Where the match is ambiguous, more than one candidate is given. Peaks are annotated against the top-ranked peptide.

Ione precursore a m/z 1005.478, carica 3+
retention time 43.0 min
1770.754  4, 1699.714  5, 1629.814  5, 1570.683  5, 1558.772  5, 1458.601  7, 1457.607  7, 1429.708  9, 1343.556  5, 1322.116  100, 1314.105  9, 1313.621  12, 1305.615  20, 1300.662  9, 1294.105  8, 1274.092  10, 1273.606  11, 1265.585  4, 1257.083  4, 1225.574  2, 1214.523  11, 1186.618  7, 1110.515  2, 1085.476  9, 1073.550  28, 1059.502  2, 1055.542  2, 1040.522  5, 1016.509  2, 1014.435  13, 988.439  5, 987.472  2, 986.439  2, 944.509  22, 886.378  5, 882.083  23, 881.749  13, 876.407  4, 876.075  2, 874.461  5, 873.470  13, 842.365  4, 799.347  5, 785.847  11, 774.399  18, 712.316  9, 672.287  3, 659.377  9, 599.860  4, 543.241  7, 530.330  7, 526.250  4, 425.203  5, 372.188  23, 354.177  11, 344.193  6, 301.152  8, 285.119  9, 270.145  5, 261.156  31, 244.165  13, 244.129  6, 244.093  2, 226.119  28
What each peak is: 226.119 -> b3-H2O | 244.093 -> int. EN | 244.129 -> b3 | 244.165 -> y2 | 301.152 -> int. TAQ | 344.193 -> a4 | 354.177 -> b4-H2O | 372.188 -> b4 | 425.203 -> int. PPTE | 526.250 -> int. PPTET | 530.330 -> y4 | 659.377 -> y5 | 774.399 -> y6 | 873.470 -> y7 | 944.509 -> y8 | 1055.542 -> y9-H2O | 1059.502 -> y19(2+) | 1073.550 -> y9 | 1186.618 -> y10 | 1273.606 -> y23(2+) | 1300.662 -> y11 | 1313.621 -> y24-NH3(2+) | 1322.116 -> y24(2+) | 1429.708 -> y12 | 1558.772 -> y13 | 1629.814 -> y14
Best match: ATAQPPTETGESSQAEENIEAVDETK(cam)PK 70%
Precursor neutral mass: 3013.412 Da

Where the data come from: Organisms in this study: Homo sapiens and Mus musculus. Experimental condition: strain: hiPSC-derived induced neurons; material: induced neurons; time: 3 weeks; extract: postsynaptic density fraction. The proteins were cleaved with trypsin. Which instrument and fragmentation? Q Exactive and HCD.